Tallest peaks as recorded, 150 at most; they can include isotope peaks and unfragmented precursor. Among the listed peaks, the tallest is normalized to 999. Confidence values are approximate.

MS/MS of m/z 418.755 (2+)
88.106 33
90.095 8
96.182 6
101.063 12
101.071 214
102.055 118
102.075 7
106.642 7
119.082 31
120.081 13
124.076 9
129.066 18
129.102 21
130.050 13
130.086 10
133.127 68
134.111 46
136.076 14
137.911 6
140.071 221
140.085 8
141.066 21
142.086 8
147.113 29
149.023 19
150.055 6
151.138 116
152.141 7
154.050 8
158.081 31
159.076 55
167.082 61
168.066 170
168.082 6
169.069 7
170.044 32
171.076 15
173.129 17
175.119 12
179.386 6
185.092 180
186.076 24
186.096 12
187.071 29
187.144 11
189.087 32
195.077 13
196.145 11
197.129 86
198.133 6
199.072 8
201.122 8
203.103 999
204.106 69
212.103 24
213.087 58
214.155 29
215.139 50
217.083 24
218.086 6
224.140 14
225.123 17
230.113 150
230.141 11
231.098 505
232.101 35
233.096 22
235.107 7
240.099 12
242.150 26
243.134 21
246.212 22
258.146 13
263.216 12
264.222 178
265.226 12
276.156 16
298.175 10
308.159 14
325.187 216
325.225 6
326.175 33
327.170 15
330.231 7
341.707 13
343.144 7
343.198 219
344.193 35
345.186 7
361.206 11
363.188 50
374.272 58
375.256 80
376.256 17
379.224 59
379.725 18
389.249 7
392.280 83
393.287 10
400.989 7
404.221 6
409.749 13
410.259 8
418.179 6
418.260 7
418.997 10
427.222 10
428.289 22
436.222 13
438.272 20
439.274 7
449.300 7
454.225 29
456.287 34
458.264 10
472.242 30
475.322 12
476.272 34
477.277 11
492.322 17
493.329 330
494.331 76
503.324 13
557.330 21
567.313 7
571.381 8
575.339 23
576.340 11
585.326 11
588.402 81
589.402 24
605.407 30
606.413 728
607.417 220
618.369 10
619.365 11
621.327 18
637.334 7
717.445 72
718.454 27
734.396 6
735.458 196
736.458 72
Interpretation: TELTQIK[+4.0251] - 0.99
PTMs: a SILAC label on K7; Formula: C36H61[2H]4N9O13; Calculated mass: 835.4953 Da; Share of listed intensity explained: 72%; Bond coverage: 6 of 6; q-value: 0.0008; Organism: Homo sapiens; Measured neutral mass: 835.495 Da; Residues whose order the peaks leave open: none
Peak labels: y1 +K[+4.0251] (151.138) | y2 +I (264.222) | y3 +Q (392.280) | y4 +T (493.329) | y5 +L (606.413) | y6 +E (735.458) | b2 +TE (231.098) | y1-18 (133.127) | y1-17 (134.111) | y2-18 (246.212) | y3-18 (374.272) | y3-17 (375.256) | y4-18 (475.322) | y5-18 (588.402) | y6-18 (717.445) | b2-18 (213.087) | b3-18 (326.175) | b4-18 (427.222) | a2 (203.103) | prec-18^2 (409.749) | int LT-28 (187.144) | int LT-18 (197.129) | int TQ-18 (212.103) | int QI-28 (214.155) | int LT (215.139) | int EL-18 (225.123) | int TQ (230.113) | int QI (242.150) | int EL (243.134) | int LTQ-18 (325.187) | int LTQ (343.198) | int ELTQ (472.242) | imm Q (101.071) | imm E (102.055) | imm Q M+1 (102.075) | y1 M+1 (152.141) | int LT-18 M+1 (198.133) | a2 M+1 (204.106) | b2 M+1 (232.101) | y2 M+1 (265.226) | y3-17 M+1 (376.256) | y4 M+1 (494.331) | y5-18 M+1 (589.402) | y5 M+1 (607.417) | y6-18 M+1 (718.454) | y6 M+1 (736.458)

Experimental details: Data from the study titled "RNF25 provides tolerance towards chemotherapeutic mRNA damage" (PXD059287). The sample material stems from Homo sapiens. Sample conditions: strain: HAP1; material: cells; dose: 5 µM; time: 4 hours; extract: diGly (ubiquitin remnant) peptide enrichment. Digest: trypsin. Instrument: Q Exactive Plus; fragmentation: HCD.